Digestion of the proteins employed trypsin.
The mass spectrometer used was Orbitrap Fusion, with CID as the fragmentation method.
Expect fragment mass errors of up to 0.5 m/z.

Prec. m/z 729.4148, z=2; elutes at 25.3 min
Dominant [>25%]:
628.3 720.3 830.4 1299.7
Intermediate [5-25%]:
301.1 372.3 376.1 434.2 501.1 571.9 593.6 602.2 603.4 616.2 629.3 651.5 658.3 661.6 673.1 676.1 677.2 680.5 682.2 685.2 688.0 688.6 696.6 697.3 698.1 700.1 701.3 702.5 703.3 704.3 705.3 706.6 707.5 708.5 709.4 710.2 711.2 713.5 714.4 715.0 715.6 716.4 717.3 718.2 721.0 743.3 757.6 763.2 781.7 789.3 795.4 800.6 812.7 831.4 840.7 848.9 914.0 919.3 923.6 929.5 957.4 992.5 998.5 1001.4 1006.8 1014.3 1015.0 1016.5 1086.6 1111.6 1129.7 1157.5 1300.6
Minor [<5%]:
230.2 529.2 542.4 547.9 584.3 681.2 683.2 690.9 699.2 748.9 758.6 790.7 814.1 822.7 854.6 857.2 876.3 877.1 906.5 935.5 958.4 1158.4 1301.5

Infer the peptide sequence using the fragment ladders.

The 2+ precursor at m/z 729.4148 corresponds to a neutral mass of 1456.815 Da.

y series, C-terminal end first, starting from the mass of water plus a proton (19.018):
y? 529.2: +510.2 = an unresolved gap
y? 628.3: +99.1 = V
y? 743.3: +115.0 = D
y? 957.4: +214.1 = maybe D + V, or L/I + T; order not shown
y? 1086.6: +129.2 = E
y? 1157.5: +70.9 = A
From the last y ion up to MH+: 300.3 = A with the terminal +229.16

b series, reading in from the N-terminus, initial value a proton (1.007):
b1 301.1: +300.1 = A with the terminal +229.16
b3 501.1: +200.0 = maybe A + E, or L/I + S, or T + V; order not shown
b4 602.2: +101.1 = T
b5 715.6: +113.4 = L/I
b6 830.4: +114.8 = D
b7 929.5: +99.1 = V
b8 1016.5: +87.0 = S
b9 1129.7: +113.2 = L/I
Going from the last b ion to the whole peptide (MH+ minus water): 310.1 = maybe F + Y, or M(+15.99) + Y; order not shown

That gives [TMT6plex]-AAETLDVSL<310.1>; these steps do not settle the rest. Each L may be isoleucine.

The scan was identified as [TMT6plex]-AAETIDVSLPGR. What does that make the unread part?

310.1 = PGR (calculated 310.175)
The peptide's calculated mass is 1456.809 Da.

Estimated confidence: very high
Fragment ions:
830.4,b6
628.3,y6
720.3,p-18^2+
1111.6,b9-18
957.4,y9
629.3,y6 isotope
697.3,b5-18
1157.5,y11
1016.5,b8
715.6,b5
929.5,b7
998.5,b8-18
743.3,y7
1086.6,y10
1129.7,b9
501.1,b3
602.2,b4
301.1,b1
831.4,b6 isotope
698.1,b5-18 isotope
1158.4,y11 isotope
958.4,y9 isotope
584.3,b4-18
529.2,y5